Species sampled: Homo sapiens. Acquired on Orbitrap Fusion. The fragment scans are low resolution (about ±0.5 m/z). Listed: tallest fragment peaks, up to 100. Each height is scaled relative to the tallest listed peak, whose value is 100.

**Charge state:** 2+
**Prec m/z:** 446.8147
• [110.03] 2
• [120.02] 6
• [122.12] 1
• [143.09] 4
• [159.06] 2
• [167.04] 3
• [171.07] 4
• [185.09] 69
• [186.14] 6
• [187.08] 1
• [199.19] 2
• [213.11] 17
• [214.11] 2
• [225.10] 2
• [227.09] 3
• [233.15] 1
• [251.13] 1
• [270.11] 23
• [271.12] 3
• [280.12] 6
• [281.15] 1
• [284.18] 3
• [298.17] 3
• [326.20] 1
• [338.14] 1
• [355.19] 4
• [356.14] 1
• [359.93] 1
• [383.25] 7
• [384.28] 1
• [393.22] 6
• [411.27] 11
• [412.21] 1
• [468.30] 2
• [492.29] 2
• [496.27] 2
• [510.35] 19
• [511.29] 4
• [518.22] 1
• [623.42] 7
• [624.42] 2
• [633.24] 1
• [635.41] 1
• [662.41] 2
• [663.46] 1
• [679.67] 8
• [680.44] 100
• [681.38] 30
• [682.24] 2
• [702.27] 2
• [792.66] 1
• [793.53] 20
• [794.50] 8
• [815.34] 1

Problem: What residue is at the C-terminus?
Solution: R = arginine.

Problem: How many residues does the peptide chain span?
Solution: The peptide has 8 residues.

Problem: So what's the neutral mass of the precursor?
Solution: Take the m/z, subtract 1.00728, multiply what remains by 2, and you get 891.615 Da.

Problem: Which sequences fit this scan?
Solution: VLGLVLLR[Label:13C(6)15N(4)], 0.99

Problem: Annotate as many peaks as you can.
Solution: y1 (185.09) | y2 (298.17) | y3 (411.27) | y4 (510.35) | y5 (623.42) | y6 (680.44) | y7 (793.53) | b2 (213.11) | b3 (270.11) | b4 (383.25) | y1-H2O (167.04) | y2-H2O (280.12) | y3-H2O (393.22) | y6-H2O (662.41) | b4 iso1 (384.28) | y3 iso1 (412.21) | y4 iso1 (511.29) | y5 iso1 (624.42) | y6 iso1 (681.38) | y7 iso1 (794.50)

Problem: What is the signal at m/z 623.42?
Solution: You are looking at y5 at m/z 623.42, which corresponds to the last 5 residues (LVLLR), charge 1+.

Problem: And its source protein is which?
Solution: Small nuclear ribonucleoprotein-associated proteins B and B' (SNRPB, P14678), residues 66 to 73 (shared; other genes: 2).

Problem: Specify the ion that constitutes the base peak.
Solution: The m/z 680.44 peak is y6, meaning the last 6 residues (GLVLLR), charge 1+.